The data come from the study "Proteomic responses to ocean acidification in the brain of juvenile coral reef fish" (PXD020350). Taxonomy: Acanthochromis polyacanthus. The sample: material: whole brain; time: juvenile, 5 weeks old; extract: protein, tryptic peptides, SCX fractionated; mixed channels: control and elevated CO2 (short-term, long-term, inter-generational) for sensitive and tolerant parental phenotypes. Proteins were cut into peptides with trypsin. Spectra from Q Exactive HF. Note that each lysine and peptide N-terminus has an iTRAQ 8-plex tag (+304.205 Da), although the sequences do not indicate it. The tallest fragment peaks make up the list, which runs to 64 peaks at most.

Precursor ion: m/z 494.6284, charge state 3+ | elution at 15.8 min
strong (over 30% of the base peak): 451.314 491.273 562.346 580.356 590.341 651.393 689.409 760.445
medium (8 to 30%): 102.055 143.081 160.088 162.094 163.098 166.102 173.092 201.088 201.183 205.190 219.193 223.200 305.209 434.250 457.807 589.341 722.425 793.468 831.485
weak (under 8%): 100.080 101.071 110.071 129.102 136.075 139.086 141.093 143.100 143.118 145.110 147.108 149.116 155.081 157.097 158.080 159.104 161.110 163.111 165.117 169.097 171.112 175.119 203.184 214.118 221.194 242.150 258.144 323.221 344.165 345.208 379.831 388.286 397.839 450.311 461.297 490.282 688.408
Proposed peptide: EGVVAAAEK
Match probability: 99%
Modifications: only the fixed ones; Molecular formula: C51[13C]14H112N16[15N]2O20; Theoretical neutral mass: 1480.8711 Da; Cleavages seen: 8 of 8; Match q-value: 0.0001
Identified fragments: b(3) 590.341 | y(1) 451.314 | b(4) 689.409 | b(2) 491.273 | y(2) 580.356 | y(3) 651.393 | b(5) 760.445 | a(3) 562.346 | whole tag 305.209 | internal AA 143.081 | y(4) 722.425 | internal AE-CO 173.092 | b(6) 831.485 | b(1) 434.250 | imm(E) 102.055 | internal AE 201.088 | y(5) 793.468 | internal VA 171.112 | internal AAA 214.118 | internal GV-CO 129.102 | internal GV 157.097 | internal VA-CO 143.118 | internal VAA 242.150